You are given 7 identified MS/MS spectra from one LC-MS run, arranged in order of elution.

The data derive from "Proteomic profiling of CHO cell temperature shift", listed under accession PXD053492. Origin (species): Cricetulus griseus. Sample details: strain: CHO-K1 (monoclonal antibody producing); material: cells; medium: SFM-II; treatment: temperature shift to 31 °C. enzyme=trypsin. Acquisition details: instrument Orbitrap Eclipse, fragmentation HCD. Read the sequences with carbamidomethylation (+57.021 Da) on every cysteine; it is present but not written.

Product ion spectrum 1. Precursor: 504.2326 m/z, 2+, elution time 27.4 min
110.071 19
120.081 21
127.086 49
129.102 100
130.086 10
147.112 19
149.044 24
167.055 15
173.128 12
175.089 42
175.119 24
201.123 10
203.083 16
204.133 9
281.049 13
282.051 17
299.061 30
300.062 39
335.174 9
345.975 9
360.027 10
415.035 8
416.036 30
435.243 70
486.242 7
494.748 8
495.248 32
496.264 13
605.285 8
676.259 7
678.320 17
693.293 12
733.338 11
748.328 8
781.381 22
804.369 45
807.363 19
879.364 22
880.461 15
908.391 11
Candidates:
- KWQDDMGK (0.90)
Ion assignments: 129.102 is y1-H2O | 130.086 is y1-NH3 | 147.112 is y1 | 204.133 is y2 | 335.174 is y3 | 676.259 is y6-NH3 | 879.364 is y7

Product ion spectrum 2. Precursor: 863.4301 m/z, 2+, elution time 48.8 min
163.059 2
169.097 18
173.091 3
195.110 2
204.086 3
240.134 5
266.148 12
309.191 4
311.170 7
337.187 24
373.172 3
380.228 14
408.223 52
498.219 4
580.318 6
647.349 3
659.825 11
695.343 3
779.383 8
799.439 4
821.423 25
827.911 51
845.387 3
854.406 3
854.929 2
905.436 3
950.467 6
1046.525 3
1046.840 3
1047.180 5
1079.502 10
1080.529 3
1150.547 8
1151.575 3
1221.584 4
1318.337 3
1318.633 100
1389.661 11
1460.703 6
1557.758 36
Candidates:
- APPAAPAAEEPGSPGGPPR (0.99)
Ion assignments: 169.097 is b2 | 195.110 is internal-PP | 240.134 is internal-PAA | 266.148 is b3 | 309.191 is a4 | 311.170 is internal-AAPA | 337.187 is b4 | 380.228 is a5 | 408.223 is b5 | 498.219 is internal-PAAEE | 580.318 is y6 | 647.349 is b8 | 659.825 is y14^2+ | 695.343 is y15^2+ | 779.383 is y17^2+ | 821.423 is y9 | 827.911 is y18^2+ | 905.436 is b10 | 950.467 is y10 | 1079.502 is y11 | 1150.547 is y12 | 1221.584 is y13 | 1318.633 is y14 | 1389.661 is y15 | 1460.703 is y16 | 1557.758 is y17

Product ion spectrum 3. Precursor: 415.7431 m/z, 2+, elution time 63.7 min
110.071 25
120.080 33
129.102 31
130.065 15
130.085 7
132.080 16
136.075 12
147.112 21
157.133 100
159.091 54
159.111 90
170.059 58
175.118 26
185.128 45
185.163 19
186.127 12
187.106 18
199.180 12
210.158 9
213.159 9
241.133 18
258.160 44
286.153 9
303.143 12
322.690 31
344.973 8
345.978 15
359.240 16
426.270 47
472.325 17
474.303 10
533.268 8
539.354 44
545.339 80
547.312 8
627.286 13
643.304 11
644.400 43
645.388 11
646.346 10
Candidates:
- WVAVLSR (0.90)
Ion assignments: 159.091 is W immonium | 175.118 is y1 | 258.160 is a2 | 286.153 is b2 | 474.303 is y4 | 545.339 is y5 | 644.400 is y6

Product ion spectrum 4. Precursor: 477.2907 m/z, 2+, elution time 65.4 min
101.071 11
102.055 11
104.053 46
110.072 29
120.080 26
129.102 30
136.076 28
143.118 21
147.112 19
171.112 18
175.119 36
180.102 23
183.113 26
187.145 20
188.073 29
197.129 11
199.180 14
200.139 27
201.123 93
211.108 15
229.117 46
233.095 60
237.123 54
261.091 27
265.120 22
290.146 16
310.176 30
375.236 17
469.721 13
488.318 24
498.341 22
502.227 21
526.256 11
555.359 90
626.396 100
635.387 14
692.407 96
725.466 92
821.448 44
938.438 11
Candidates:
- EVVAGPLLR (0.99)
Ion assignments: 102.055 is a1 | 175.119 is y1 | 201.123 is a2 | 211.108 is b2-H2O | 229.117 is b2 | 310.176 is b3-H2O | 498.341 is y4 | 555.359 is y5 | 626.396 is y6 | 725.466 is y7
Probably co-isolated: MEGFIVTR, charge 2, m/z 476.75; its peaks: 261.091 is b2 | 375.236 is y3 | 488.318 is y4 | 635.387 is y5 | 692.407 is y6 | 821.448 is y7

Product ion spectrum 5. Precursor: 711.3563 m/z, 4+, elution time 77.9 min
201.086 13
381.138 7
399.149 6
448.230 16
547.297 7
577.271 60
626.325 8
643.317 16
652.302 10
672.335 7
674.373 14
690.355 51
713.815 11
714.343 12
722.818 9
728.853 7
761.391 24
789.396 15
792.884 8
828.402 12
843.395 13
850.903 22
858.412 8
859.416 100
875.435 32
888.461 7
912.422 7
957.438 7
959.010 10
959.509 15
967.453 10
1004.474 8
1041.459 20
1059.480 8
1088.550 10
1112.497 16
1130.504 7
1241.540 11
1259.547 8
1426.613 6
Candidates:
- KYTDLPHGTISENQAVEAVDPTSELK (0.90)
Ion assignments: 448.230 is b12^3+ | 674.373 is y6 | 728.853 is b13^2+ | 789.396 is y7 | 792.884 is b14^2+ | 828.402 is b15^2+ | 888.461 is y8 | 959.509 is y9 | 1088.550 is y10

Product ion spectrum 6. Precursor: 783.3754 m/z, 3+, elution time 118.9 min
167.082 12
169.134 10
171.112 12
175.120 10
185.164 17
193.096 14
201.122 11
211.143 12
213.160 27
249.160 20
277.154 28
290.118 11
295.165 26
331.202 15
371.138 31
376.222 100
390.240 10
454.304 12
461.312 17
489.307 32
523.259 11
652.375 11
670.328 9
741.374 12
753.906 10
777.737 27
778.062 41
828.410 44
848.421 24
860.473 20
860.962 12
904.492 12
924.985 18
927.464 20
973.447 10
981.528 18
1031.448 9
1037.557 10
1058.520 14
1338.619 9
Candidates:
- MASLPLISSTCEMVSAAYTSTK (0.90)
Ion assignments: 290.118 is b3 | 670.328 is y6 | 741.374 is y7 | 828.410 is y8 | 927.464 is y9 | 973.447 is y18^2+ | 1058.520 is y10

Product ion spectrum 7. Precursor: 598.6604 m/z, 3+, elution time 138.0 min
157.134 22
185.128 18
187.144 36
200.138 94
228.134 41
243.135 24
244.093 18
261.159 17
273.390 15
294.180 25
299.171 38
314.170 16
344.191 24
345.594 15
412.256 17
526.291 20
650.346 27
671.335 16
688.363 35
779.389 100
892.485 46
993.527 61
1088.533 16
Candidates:
- NIAIEFLTLENEIFK (0.99)
Ion assignments: 157.134 is internal-IA-CO | 185.128 is internal-IA | 200.138 is a2 | 228.134 is b2 | 243.135 is internal-IE | 244.093 is internal-EN | 261.159 is internal-FL | 294.180 is y2 | 299.171 is b3 | 314.170 is internal-AIE | 412.256 is b4 | 650.346 is y5 | 671.335 is b6-NH3 | 688.363 is b6 | 779.389 is y6 | 892.485 is y7 | 993.527 is y8